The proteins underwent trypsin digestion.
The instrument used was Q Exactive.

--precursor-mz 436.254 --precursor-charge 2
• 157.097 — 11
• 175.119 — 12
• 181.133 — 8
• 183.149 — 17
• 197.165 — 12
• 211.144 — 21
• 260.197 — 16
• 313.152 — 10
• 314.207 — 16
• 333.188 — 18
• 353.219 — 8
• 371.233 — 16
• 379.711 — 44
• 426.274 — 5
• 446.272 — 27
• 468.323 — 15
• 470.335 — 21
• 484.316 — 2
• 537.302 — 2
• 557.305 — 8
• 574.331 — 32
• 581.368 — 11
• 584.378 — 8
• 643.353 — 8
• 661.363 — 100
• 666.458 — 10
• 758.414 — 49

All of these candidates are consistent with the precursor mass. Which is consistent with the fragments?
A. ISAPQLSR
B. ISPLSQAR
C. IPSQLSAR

C
Matches (b and y ions) = 3 for A, 4 for B and 8 for C.

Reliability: 0.99
Peaks accounted for:
  175.12 y1
  333.19 y3
  446.27 y4
  574.33 y5
  661.36 y6
  758.41 y7
  379.71 y7++
  211.14 b2
  557.31 y5-NH3
  643.35 y6-H2O
  183.15 a2
  313.15 internal-PSQ